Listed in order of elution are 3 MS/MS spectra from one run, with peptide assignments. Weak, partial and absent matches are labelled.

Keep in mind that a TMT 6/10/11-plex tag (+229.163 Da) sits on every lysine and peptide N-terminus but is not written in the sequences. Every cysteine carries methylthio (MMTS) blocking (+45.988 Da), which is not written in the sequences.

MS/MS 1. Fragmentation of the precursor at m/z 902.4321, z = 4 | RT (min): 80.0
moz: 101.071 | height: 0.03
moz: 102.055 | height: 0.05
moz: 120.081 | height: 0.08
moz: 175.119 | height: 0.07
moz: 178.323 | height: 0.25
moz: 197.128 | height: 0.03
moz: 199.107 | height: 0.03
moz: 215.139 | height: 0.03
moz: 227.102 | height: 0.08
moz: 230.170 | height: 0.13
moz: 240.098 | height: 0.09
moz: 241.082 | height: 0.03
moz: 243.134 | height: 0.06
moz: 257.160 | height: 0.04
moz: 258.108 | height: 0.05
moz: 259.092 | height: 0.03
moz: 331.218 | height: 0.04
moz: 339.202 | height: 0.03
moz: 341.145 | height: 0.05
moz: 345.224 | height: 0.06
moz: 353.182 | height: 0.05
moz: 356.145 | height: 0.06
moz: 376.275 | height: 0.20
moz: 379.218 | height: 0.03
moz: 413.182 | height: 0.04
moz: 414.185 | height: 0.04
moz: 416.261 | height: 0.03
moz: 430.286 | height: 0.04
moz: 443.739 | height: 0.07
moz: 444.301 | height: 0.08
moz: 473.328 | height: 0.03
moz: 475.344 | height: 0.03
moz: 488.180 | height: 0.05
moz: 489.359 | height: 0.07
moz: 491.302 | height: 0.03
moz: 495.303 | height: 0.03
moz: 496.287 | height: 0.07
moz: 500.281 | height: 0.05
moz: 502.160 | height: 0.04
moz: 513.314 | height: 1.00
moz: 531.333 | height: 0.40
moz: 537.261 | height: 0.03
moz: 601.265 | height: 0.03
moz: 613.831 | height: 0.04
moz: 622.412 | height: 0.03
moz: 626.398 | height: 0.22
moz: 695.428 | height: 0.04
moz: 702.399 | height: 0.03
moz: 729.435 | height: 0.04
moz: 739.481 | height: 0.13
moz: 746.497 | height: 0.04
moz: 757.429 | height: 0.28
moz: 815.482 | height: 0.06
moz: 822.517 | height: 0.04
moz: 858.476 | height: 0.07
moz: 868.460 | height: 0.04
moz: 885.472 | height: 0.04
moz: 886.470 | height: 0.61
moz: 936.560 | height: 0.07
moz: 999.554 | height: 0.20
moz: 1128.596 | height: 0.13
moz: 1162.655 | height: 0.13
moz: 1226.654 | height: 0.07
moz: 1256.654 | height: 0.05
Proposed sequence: TLSPEELEQLDCELQEMDPENM(+15.99)LLPAGLR with an M+2 precursor
ID confidence: fairly confident, 85%
Competing matches: TLSPEELEQLDCELQ(+0.98)EMDPENM(+15.99)LLPAGLR with an M+1 precursor (doubtful, 10%)
The 1 Da shift has two readings: isotope or deamidation.
PTMs: oxidation on M22 | Formula: C149[13C]4H251N36[15N]O54S4 | Monoisotopic mass: 3603.7019 Da | Protein: Tropomodulin-4 (Tmod4, Q9JLH8) | Measured neutral mass: 3605.699 Da (M+2 peak)
Explained peaks (best match):
moz: 101.071 | height: 0.03 | annotation: Q immonium
moz: 102.055 | height: 0.05 | annotation: E immonium
moz: 120.081 | height: 0.08 | annotation: unknown
moz: 175.119 | height: 0.07 | annotation: y(1)
moz: 178.323 | height: 0.25 | annotation: unknown
moz: 197.128 | height: 0.03 | annotation: unknown
moz: 199.107 | height: 0.03 | annotation: internal PE-CO
moz: 215.139 | height: 0.03 | annotation: internal EL-CO
moz: 227.102 | height: 0.08 | annotation: internal PE
moz: 230.170 | height: 0.13 | annotation: intact tag
moz: 240.098 | height: 0.09 | annotation: internal EQ-H2O
moz: 241.082 | height: 0.03 | annotation: internal EE-H2O
moz: 243.134 | height: 0.06 | annotation: internal EL
moz: 257.160 | height: 0.04 | annotation: y(5)^2+
moz: 258.108 | height: 0.05 | annotation: internal EQ
moz: 259.092 | height: 0.03 | annotation: internal EE
moz: 331.218 | height: 0.04 | annotation: b(1)
moz: 339.202 | height: 0.03 | annotation: internal LPAG
moz: 341.145 | height: 0.05 | annotation: internal PEN
moz: 345.224 | height: 0.06 | annotation: y(3)
moz: 353.182 | height: 0.05 | annotation: unknown
moz: 356.145 | height: 0.06 | annotation: internal PEE
moz: 376.275 | height: 0.20 | annotation: unknown
moz: 379.218 | height: 0.03 | annotation: unknown
moz: 413.182 | height: 0.04 | annotation: unknown
moz: 414.185 | height: 0.04 | annotation: unknown
moz: 416.261 | height: 0.03 | annotation: y(4)
moz: 430.286 | height: 0.04 | annotation: unknown
moz: 443.739 | height: 0.07 | annotation: unknown
moz: 444.301 | height: 0.08 | annotation: b(2)
moz: 473.328 | height: 0.03 | annotation: unknown
moz: 475.344 | height: 0.03 | annotation: unknown
moz: 488.180 | height: 0.05 | annotation: internal PENM(+15.99)
moz: 489.359 | height: 0.07 | annotation: unknown
moz: 491.302 | height: 0.03 | annotation: unknown
moz: 495.303 | height: 0.03 | annotation: unknown
moz: 496.287 | height: 0.07 | annotation: y(5)-NH3
moz: 500.281 | height: 0.05 | annotation: unknown
moz: 502.160 | height: 0.04 | annotation: unknown
moz: 513.314 | height: 1.00 | annotation: y(5)
moz: 531.333 | height: 0.40 | annotation: b(3)
moz: 537.261 | height: 0.03 | annotation: unknown
moz: 601.265 | height: 0.03 | annotation: internal PENM(+15.99)L
moz: 613.831 | height: 0.04 | annotation: y(11)^2+
moz: 622.412 | height: 0.03 | annotation: unknown
moz: 626.398 | height: 0.22 | annotation: y(6)
moz: 695.428 | height: 0.04 | annotation: unknown
moz: 702.399 | height: 0.03 | annotation: unknown
moz: 729.435 | height: 0.04 | annotation: a(5)
moz: 739.481 | height: 0.13 | annotation: y(7)
moz: 746.497 | height: 0.04 | annotation: unknown
moz: 757.429 | height: 0.28 | annotation: b(5)
moz: 815.482 | height: 0.06 | annotation: unknown
moz: 822.517 | height: 0.04 | annotation: y(8)-CH4SO
moz: 858.476 | height: 0.07 | annotation: a(6)
moz: 868.460 | height: 0.04 | annotation: b(6)-H2O
moz: 885.472 | height: 0.04 | annotation: unknown
moz: 886.470 | height: 0.61 | annotation: b(6)
moz: 936.560 | height: 0.07 | annotation: y(9)-CH4SO
moz: 999.554 | height: 0.20 | annotation: b(7)
moz: 1128.596 | height: 0.13 | annotation: b(8)
moz: 1162.655 | height: 0.13 | annotation: y(11)-CH4SO
moz: 1226.654 | height: 0.07 | annotation: y(11)
moz: 1256.654 | height: 0.05 | annotation: b(9)

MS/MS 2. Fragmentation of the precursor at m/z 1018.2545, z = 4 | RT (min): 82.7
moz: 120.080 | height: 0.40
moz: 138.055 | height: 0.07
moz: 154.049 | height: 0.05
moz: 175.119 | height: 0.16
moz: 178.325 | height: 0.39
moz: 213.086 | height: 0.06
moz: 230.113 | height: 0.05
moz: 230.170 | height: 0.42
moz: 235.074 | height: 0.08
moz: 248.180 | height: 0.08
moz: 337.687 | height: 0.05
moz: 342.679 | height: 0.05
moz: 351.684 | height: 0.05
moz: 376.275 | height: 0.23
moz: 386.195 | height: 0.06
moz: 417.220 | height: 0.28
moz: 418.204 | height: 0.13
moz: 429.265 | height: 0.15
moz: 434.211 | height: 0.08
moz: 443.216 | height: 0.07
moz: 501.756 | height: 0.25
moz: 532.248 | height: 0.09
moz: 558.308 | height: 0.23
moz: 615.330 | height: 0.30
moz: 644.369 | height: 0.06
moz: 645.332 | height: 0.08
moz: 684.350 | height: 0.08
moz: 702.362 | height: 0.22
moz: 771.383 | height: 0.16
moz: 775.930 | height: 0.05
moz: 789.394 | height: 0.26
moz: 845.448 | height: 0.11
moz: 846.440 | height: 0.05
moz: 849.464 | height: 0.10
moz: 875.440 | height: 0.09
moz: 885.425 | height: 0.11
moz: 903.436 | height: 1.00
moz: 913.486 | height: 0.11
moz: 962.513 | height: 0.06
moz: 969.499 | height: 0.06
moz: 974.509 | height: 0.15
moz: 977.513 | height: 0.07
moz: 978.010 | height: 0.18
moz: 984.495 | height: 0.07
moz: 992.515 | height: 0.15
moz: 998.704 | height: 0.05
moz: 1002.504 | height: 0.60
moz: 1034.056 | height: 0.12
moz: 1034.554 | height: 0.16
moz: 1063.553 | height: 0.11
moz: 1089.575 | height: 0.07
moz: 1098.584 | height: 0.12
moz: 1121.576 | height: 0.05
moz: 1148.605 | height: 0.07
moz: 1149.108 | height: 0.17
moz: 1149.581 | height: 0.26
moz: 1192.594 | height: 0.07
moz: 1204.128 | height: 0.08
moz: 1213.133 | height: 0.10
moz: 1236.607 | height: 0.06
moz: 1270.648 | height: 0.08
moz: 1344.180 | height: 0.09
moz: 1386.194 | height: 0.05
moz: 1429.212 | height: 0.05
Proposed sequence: AGAEGSSNVFSM(+15.99)FDQTQIQ(+0.98)EFKEAFTVIDQNR
ID confidence: tentative, 50%
Competing matches: AGAEGSSNVFSM(+15.99)FDQTQ(+0.98)IQEFKEAFTVIDQNR (doubtful, 35%); AGAEGSSNVFSM(+15.99)FDQ(+0.98)TQIQEFKEAFTVIDQNR (doubtful, 10%)
Positional isomers that this scan does not fully resolve.
Protein: Myosin regulatory light chain 11 (Myl11, P97457) | Measured neutral mass: 4068.989 Da
Explained peaks (best match):
moz: 120.080 | height: 0.40 | annotation: F immonium
moz: 138.055 | height: 0.07 | annotation: unknown
moz: 154.049 | height: 0.05 | annotation: unknown
moz: 175.119 | height: 0.16 | annotation: y(1)
moz: 178.325 | height: 0.39 | annotation: unknown
moz: 213.086 | height: 0.06 | annotation: unknown
moz: 230.113 | height: 0.05 | annotation: internal QT
moz: 230.170 | height: 0.42 | annotation: intact tag
moz: 235.074 | height: 0.08 | annotation: internal SM(+15.99)
moz: 248.180 | height: 0.08 | annotation: unknown
moz: 337.687 | height: 0.05 | annotation: unknown
moz: 342.679 | height: 0.05 | annotation: unknown
moz: 351.684 | height: 0.05 | annotation: unknown
moz: 376.275 | height: 0.23 | annotation: unknown
moz: 386.195 | height: 0.06 | annotation: unknown
moz: 417.220 | height: 0.28 | annotation: y(3)
moz: 418.204 | height: 0.13 | annotation: unknown
moz: 429.265 | height: 0.15 | annotation: b(3)
moz: 434.211 | height: 0.08 | annotation: unknown
moz: 443.216 | height: 0.07 | annotation: unknown
moz: 501.756 | height: 0.25 | annotation: unknown
moz: 532.248 | height: 0.09 | annotation: y(4)
moz: 558.308 | height: 0.23 | annotation: b(4)
moz: 615.330 | height: 0.30 | annotation: b(5)
moz: 644.369 | height: 0.06 | annotation: unknown
moz: 645.332 | height: 0.08 | annotation: y(5)
moz: 684.350 | height: 0.08 | annotation: b(6)-H2O
moz: 702.362 | height: 0.22 | annotation: b(6)
moz: 771.383 | height: 0.16 | annotation: b(7)-H2O
moz: 775.930 | height: 0.05 | annotation: unknown
moz: 789.394 | height: 0.26 | annotation: b(7)
moz: 845.448 | height: 0.11 | annotation: y(7)
moz: 846.440 | height: 0.05 | annotation: unknown
moz: 849.464 | height: 0.10 | annotation: unknown
moz: 875.440 | height: 0.09 | annotation: a(8)
moz: 885.425 | height: 0.11 | annotation: b(8)-H2O
moz: 903.436 | height: 1.00 | annotation: b(8)
moz: 913.486 | height: 0.11 | annotation: y(13)^2+
moz: 962.513 | height: 0.06 | annotation: unknown
moz: 969.499 | height: 0.06 | annotation: y(14)-NH3^2+
moz: 974.509 | height: 0.15 | annotation: y(8)-H2O
moz: 977.513 | height: 0.07 | annotation: unknown
moz: 978.010 | height: 0.18 | annotation: y(14)^2+
moz: 984.495 | height: 0.07 | annotation: b(9)-H2O
moz: 992.515 | height: 0.15 | annotation: y(8)
moz: 998.704 | height: 0.05 | annotation: unknown
moz: 1002.504 | height: 0.60 | annotation: b(9)
moz: 1034.056 | height: 0.12 | annotation: unknown
moz: 1034.554 | height: 0.16 | annotation: y(15)^2+
moz: 1063.553 | height: 0.11 | annotation: y(9)
moz: 1089.575 | height: 0.07 | annotation: y(16)-H2O^2+
moz: 1098.584 | height: 0.12 | annotation: y(16)^2+
moz: 1121.576 | height: 0.05 | annotation: a(10)
moz: 1148.605 | height: 0.07 | annotation: unknown
moz: 1149.108 | height: 0.17 | annotation: y(17)^2+
moz: 1149.581 | height: 0.26 | annotation: b(10)
moz: 1192.594 | height: 0.07 | annotation: y(10)
moz: 1204.128 | height: 0.08 | annotation: y(18)-H2O^2+
moz: 1213.133 | height: 0.10 | annotation: y(18)^2+
moz: 1236.607 | height: 0.06 | annotation: b(11)
moz: 1270.648 | height: 0.08 | annotation: y(19)^2+
moz: 1344.180 | height: 0.09 | annotation: y(20)^2+
moz: 1386.194 | height: 0.05 | annotation: unknown
moz: 1429.212 | height: 0.05 | annotation: unknown

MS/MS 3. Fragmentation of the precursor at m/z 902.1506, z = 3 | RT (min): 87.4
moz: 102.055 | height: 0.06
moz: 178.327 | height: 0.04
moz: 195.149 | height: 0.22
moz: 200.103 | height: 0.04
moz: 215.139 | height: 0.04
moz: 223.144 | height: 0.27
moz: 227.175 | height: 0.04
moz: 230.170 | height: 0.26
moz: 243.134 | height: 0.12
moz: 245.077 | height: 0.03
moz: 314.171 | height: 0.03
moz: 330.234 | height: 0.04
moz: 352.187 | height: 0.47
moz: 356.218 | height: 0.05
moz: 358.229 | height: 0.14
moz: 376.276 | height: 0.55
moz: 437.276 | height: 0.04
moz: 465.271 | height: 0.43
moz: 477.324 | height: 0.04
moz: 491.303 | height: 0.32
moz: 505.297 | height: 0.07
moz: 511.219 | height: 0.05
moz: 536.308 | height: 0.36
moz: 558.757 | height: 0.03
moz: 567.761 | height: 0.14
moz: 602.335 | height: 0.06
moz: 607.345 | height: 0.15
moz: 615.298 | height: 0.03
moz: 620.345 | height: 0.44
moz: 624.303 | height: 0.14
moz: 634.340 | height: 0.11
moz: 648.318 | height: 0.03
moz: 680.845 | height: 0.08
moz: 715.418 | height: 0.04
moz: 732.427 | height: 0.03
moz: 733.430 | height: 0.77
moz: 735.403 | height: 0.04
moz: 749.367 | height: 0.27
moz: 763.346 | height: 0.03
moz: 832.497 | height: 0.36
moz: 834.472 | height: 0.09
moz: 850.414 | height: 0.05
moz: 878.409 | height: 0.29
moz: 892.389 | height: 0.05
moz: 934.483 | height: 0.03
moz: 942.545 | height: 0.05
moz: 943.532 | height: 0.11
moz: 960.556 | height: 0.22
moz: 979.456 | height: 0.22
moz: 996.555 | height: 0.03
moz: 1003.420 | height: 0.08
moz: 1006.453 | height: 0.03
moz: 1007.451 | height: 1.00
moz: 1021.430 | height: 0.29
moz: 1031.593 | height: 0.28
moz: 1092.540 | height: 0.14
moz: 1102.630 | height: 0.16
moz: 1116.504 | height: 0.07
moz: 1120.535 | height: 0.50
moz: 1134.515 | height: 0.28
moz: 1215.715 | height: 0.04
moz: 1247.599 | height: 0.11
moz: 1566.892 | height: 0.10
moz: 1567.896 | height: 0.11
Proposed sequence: QFEM(+15.99)EE(-18.01)LILELAAQVLEDK
ID confidence: tentative, 50%
Competing matches: QFEM(+15.99)E(-18.01)ELILELAAQVLEDK (tentative, 40%)
Positional isomers that this scan does not fully resolve.
Protein: Calsequestrin-1 (Casq1, O09165) | Measured neutral mass: 2703.430 Da
Explained peaks (best match):
moz: 102.055 | height: 0.06 | annotation: E immonium
moz: 178.327 | height: 0.04 | annotation: unknown
moz: 195.149 | height: 0.22 | annotation: unknown
moz: 200.103 | height: 0.04 | annotation: internal AQ
moz: 215.139 | height: 0.04 | annotation: internal LE-CO
moz: 223.144 | height: 0.27 | annotation: unknown
moz: 227.175 | height: 0.04 | annotation: internal LI
moz: 230.170 | height: 0.26 | annotation: intact tag
moz: 243.134 | height: 0.12 | annotation: internal LE
moz: 245.077 | height: 0.03 | annotation: internal ED
moz: 314.171 | height: 0.03 | annotation: internal ELA
moz: 330.234 | height: 0.04 | annotation: a(1)
moz: 352.187 | height: 0.47 | annotation: unknown
moz: 356.218 | height: 0.05 | annotation: internal ILE
moz: 358.229 | height: 0.14 | annotation: b(1)
moz: 376.276 | height: 0.55 | annotation: y(1)
moz: 437.276 | height: 0.04 | annotation: unknown
moz: 465.271 | height: 0.43 | annotation: unknown
moz: 477.324 | height: 0.04 | annotation: unknown
moz: 491.303 | height: 0.32 | annotation: y(2)
moz: 505.297 | height: 0.07 | annotation: b(2)
moz: 511.219 | height: 0.05 | annotation: unknown
moz: 536.308 | height: 0.36 | annotation: unknown
moz: 558.757 | height: 0.03 | annotation: unknown
moz: 567.761 | height: 0.14 | annotation: unknown
moz: 602.335 | height: 0.06 | annotation: y(3)-H2O
moz: 607.345 | height: 0.15 | annotation: unknown
moz: 615.298 | height: 0.03 | annotation: unknown
moz: 620.345 | height: 0.44 | annotation: y(3)
moz: 624.303 | height: 0.14 | annotation: unknown
moz: 634.340 | height: 0.11 | annotation: b(3)
moz: 648.318 | height: 0.03 | annotation: unknown
moz: 680.845 | height: 0.08 | annotation: unknown
moz: 715.418 | height: 0.04 | annotation: y(4)-H2O
moz: 732.427 | height: 0.03 | annotation: unknown
moz: 733.430 | height: 0.77 | annotation: y(4)
moz: 735.403 | height: 0.04 | annotation: unknown
moz: 749.367 | height: 0.27 | annotation: unknown
moz: 763.346 | height: 0.03 | annotation: unknown
moz: 832.497 | height: 0.36 | annotation: y(5)
moz: 834.472 | height: 0.09 | annotation: unknown
moz: 850.414 | height: 0.05 | annotation: unknown
moz: 878.409 | height: 0.29 | annotation: unknown
moz: 892.389 | height: 0.05 | annotation: unknown
moz: 934.483 | height: 0.03 | annotation: unknown
moz: 942.545 | height: 0.05 | annotation: y(6)-H2O
moz: 943.532 | height: 0.11 | annotation: y(6)-NH3
moz: 960.556 | height: 0.22 | annotation: y(6)
moz: 979.456 | height: 0.22 | annotation: unknown
moz: 996.555 | height: 0.03 | annotation: unknown
moz: 1003.420 | height: 0.08 | annotation: unknown
moz: 1006.453 | height: 0.03 | annotation: unknown
moz: 1007.451 | height: 1.00 | annotation: unknown
moz: 1021.430 | height: 0.29 | annotation: unknown
moz: 1031.593 | height: 0.28 | annotation: y(7)
moz: 1092.540 | height: 0.14 | annotation: unknown
moz: 1102.630 | height: 0.16 | annotation: y(8)
moz: 1116.504 | height: 0.07 | annotation: unknown
moz: 1120.535 | height: 0.50 | annotation: unknown
moz: 1134.515 | height: 0.28 | annotation: unknown
moz: 1215.715 | height: 0.04 | annotation: y(9)
moz: 1247.599 | height: 0.11 | annotation: unknown
moz: 1566.892 | height: 0.10 | annotation: unknown
moz: 1567.896 | height: 0.11 | annotation: unknown

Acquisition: The sample under study is from Mus musculus. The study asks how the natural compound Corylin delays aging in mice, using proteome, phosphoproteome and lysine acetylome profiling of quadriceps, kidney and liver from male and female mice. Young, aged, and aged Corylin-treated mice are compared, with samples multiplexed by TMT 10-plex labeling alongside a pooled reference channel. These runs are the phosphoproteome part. The sample: strain: C57BL/6J; material: quadriceps muscle; extract: TiO2 phosphopeptide enrichment (acetyl-lysine flow-through); sex: male; mixed groups: young, aged, aged + Corylin, pooled reference. Cleaved with trypsin. Run on Orbitrap Fusion Lumos.